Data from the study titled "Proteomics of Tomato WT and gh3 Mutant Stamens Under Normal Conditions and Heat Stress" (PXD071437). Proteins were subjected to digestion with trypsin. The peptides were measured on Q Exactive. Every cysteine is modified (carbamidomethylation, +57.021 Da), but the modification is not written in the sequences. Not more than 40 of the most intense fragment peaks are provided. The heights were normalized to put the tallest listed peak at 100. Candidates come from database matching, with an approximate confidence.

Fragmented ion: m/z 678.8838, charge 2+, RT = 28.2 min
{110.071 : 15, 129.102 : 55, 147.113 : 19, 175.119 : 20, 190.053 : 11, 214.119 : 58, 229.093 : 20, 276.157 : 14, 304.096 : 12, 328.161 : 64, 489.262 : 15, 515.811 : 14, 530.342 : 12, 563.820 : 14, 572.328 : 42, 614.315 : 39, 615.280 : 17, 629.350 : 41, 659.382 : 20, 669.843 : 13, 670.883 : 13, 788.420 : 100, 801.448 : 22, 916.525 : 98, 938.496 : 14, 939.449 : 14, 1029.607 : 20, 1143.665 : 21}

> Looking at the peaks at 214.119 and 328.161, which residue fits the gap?
Peak-to-peak difference 114.042; matches asparagine (N), residue mass 114.043.

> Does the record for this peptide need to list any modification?
No reportable modification.

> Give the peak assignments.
{"175.119": "y1 +R", "530.342": "y4 +INK", "659.382": "y5 +E", "788.420": "y6 +E", "916.525": "y7 +K", "1029.607": "y8 +L", "1143.665": "y9 +N", "572.328": "y9(2+)", "629.350": "y10(2+) +N", "214.119": "b2 +VN", "328.161": "b3 +N", "563.820": "y9-NH3(2+)", "229.093": "int(NN)"}

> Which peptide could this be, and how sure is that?
VNNLKEEINKR
Assignment confidence: almost certain
Next best: nothing close

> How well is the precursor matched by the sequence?
The computed m/z is 678.8833; the error is therefore +0.7 ppm.

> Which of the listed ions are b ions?
b2 and b3.